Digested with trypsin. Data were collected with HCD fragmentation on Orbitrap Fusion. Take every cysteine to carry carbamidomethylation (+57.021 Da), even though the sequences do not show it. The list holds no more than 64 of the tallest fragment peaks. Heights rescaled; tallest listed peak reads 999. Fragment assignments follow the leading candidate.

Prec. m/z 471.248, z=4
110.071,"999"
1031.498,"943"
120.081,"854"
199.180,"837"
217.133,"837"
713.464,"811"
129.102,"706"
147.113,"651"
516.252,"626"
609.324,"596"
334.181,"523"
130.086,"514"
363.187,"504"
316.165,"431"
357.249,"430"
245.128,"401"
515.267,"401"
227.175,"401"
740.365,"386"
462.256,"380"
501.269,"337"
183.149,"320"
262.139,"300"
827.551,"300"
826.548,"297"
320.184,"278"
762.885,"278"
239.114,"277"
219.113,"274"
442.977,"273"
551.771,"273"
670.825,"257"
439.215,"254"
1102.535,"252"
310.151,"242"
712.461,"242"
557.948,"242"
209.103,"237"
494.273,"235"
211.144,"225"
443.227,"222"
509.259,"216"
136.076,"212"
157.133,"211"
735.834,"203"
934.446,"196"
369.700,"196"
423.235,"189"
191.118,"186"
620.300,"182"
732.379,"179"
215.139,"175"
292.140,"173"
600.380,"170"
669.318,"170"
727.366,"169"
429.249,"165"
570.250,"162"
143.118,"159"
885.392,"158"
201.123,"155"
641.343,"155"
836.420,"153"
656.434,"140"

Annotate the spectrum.
147.113 y1 +K, 262.139 y2 +D, 363.187 y3 +T, 462.256 y4 +V, 609.324 y5 +F, 740.365 y6 +M, 439.215 y7 2+ +H, 934.446 y8 +G, 1031.498 y9 +P, 516.252 y9 2+, 1102.535 y10 +A, 551.771 y10 2+, 620.300 y11 2+ +H, 670.825 y12 2+ +T, 727.366 y13 2+ +I, 762.885 y14 2+ +A, 836.420 y15 2+ +F, 557.948 y15 3+, 442.977 y16 4+ +P, 211.144 b2 +LP, 429.249 b4 +FA, 129.102 y1-H2O, 130.086 y1-NH3, 494.273 b10-H2O 2+, 183.149 a2, 191.118 internal FA-CO, 201.123 internal VT, 209.103 internal HA, 215.139 internal IT, 217.133 internal PF-CO, 219.113 internal FA, 239.114 internal TH, 245.128 internal PF, 292.140 internal PGH, 310.151 internal THA, 316.165 internal PFA, 423.235 internal AITH, 570.250 internal PGHMF, 669.318 internal PGHMFV, 110.071 imm H, 120.081 imm F, 443.227 y16 4+ 13C

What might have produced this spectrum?
LPFAITHAPGHMFVTDK
Confidence: 99%